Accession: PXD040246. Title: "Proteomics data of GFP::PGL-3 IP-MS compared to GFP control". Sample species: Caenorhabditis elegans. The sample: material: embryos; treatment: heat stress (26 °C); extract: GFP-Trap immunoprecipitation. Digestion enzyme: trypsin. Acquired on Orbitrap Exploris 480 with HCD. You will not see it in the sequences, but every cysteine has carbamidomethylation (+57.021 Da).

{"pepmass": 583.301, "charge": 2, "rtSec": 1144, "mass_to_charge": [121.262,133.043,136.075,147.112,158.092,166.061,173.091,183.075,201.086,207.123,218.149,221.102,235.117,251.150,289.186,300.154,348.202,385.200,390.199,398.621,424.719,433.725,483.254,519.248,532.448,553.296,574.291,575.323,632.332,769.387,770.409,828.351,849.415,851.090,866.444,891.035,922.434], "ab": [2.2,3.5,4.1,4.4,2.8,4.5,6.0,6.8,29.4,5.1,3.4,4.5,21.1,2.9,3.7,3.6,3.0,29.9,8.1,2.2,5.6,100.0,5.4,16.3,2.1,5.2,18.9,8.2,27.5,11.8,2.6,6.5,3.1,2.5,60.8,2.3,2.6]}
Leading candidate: EAVPHLEASGR
Estimated confidence: 0.99
Chemical formula: C49H80N16O17
Monoisotopic mass: 1164.5887 Da
Backbone bonds with an ion: 5 of 10
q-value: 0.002
Organism: Caenorhabditis elegans
Observed mass: 1164.587 Da
Residues the ladder does not order: E1-A2, E7-R11
What each peak is: 158.09 = y1-NH3+, 173.09 = a2+, 183.08 = b2-H2O+, 201.09 = b2+, 207.12 = internal-PH-CO, 235.12 = internal-PH, 251.15 = internal-HL, 300.15 = b3+, 348.20 = internal-PHL, 385.20 = y7++, 424.72 = y8-H2O++, 433.73 = y8++, 483.25 = y9++, 519.25 = y5+, 574.29 = prec-H2O++, 632.33 = y6+, 769.39 = y7+, 849.42 = y8-NH3+, 866.44 = y8+